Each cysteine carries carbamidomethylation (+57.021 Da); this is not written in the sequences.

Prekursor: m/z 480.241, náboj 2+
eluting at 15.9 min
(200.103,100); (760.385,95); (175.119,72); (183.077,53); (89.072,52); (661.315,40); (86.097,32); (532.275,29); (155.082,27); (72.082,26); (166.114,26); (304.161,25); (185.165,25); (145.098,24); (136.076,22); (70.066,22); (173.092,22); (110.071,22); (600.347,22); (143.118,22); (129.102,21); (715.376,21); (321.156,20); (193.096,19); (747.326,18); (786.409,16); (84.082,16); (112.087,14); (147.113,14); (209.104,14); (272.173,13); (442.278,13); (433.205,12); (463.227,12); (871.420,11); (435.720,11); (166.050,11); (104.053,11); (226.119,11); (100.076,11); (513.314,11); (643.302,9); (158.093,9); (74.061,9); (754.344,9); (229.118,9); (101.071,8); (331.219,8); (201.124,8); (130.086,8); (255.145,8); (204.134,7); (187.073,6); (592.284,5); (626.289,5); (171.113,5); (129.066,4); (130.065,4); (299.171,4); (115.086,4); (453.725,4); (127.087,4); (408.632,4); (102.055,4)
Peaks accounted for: 72.082 -> immonium V; 101.071 -> immonium Q; 102.055 -> immonium E; 112.087 -> immonium R-NH3; 158.093 -> y1-NH3; 175.119 -> y1; 183.077 -> b2-NH3; 200.103 -> b2; 201.124 -> VE-CO internal; 229.118 -> VE internal; 299.171 -> b3; 304.161 -> y2; 433.205 -> y3; 435.720 -> y7-H2O++; 532.275 -> y4; 643.302 -> y5-H2O; 661.315 -> y5; 760.385 -> y6; 871.420 -> y7-NH3
Interpretation: AQVEVEER 99%
PTMs: none
Calculated mass: 958.4720 Da
Bond coverage: 6 of 7
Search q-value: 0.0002
Protein match: Ribonuclease Y (rny, Q0RDW7)
Location: 496-503
Taxon: Frankia alni
Precursor neutral mass: 958.467 Da
Order not shown by the fragments: A1-Q2

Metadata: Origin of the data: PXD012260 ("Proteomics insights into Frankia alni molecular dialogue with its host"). Sample species: Frankia alni ACN14a. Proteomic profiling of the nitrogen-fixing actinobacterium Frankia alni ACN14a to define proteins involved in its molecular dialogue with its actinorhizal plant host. The digestion used trypsin. Data were collected on Q Exactive.